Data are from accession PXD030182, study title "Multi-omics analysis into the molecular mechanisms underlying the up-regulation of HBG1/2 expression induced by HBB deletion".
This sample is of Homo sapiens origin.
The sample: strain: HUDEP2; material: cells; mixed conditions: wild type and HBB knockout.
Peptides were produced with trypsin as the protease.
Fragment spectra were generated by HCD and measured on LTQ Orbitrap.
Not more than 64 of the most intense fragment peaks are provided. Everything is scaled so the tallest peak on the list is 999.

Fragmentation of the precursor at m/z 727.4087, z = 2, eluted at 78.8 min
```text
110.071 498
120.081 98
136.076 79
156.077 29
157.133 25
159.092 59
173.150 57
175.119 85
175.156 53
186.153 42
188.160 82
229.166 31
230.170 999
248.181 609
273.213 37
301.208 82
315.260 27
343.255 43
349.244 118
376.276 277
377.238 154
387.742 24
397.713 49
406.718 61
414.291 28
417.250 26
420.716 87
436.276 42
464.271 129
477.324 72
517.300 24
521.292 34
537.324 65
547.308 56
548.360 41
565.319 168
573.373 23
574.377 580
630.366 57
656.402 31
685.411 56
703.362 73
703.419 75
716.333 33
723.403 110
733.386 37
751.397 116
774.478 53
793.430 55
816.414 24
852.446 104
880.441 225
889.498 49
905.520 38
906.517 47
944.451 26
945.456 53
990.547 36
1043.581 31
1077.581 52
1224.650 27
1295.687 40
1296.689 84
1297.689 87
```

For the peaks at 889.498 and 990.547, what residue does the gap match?
Between the peaks lies a gap of 101.049, matching threonine (T), for which the residue mass is 101.048.

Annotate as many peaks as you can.
376.276 y1 +K(tmt), 477.324 y2 +T, 574.377 y3 +P, 703.419 y4 +E, 889.498 y5 +W, 990.547 y6 +T, 1077.581 y7 +S, 377.238 b1 +(tmt)-F, 464.271 b2 +S, 565.319 b3 +T, 751.397 b4 +W, 880.441 b5 +E, 685.411 y4-H2O, 547.308 b3-H2O, 733.386 b4-H2O, 349.244 a1, 436.276 a2, 537.324 a3, 723.403 a4, 852.446 a5, 120.081 imm F, 159.092 imm W, 230.170 whole tag

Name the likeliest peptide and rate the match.
(tmt)-FSTWEPTK(tmt) (prob. 0.99)

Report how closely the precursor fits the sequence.
Expected m/z 727.4082; deviation +0.7 ppm.